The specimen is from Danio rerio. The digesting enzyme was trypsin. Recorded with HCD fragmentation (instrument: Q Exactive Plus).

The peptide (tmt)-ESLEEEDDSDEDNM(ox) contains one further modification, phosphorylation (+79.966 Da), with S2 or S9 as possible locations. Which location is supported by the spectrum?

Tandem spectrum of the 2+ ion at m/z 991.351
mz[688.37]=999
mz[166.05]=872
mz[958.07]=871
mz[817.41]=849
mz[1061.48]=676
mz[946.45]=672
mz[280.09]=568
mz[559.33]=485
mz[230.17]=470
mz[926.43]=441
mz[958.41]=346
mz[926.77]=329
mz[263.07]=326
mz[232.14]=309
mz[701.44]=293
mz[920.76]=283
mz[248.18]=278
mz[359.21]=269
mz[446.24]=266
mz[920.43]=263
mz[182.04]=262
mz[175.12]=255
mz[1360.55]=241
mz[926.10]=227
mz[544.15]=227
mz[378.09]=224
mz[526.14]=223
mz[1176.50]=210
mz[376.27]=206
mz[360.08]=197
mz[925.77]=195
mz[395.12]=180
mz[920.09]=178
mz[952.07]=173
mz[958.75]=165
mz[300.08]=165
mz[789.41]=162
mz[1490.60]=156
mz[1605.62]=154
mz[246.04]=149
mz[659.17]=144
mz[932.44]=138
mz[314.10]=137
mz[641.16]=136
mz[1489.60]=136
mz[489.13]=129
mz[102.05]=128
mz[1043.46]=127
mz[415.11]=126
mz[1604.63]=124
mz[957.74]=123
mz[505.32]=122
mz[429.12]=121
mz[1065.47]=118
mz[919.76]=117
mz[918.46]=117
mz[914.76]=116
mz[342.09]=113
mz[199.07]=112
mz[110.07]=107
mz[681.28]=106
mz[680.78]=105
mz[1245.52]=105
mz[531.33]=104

Site: S9. Peptide: (tmt)-ESLEEEDDS(ph)DEDNM(ox). A modification at S9 accounts for b4 at 688.37, b5 at 817.41 and b7 at 1061.48, whereas one at S2 does not.

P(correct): 99%
Peaks accounted for: 102.05 is imm. E; 166.05 is y1; 230.17 is cleaved tag; 263.07 is y2-NH3; 280.09 is y2; 359.21 is b1; 378.09 is y3-NH3; 395.12 is y3; 446.24 is b2; 531.33 is a3; 559.33 is b3; 688.37 is b4; 789.41 is a5; 817.41 is b5; 918.46 is a6; 946.45 is b6; 1043.46 is b7-H2O; 1061.48 is b7; 1176.50 is b8; 1245.52 is b9-H3PO4; 1360.55 is b10-H3PO4; 1489.60 is b11-H3PO4; 1490.60 is b11-H3PO4 iso1; 1604.63 is b12-H3PO4; 1605.62 is b12-H3PO4 iso1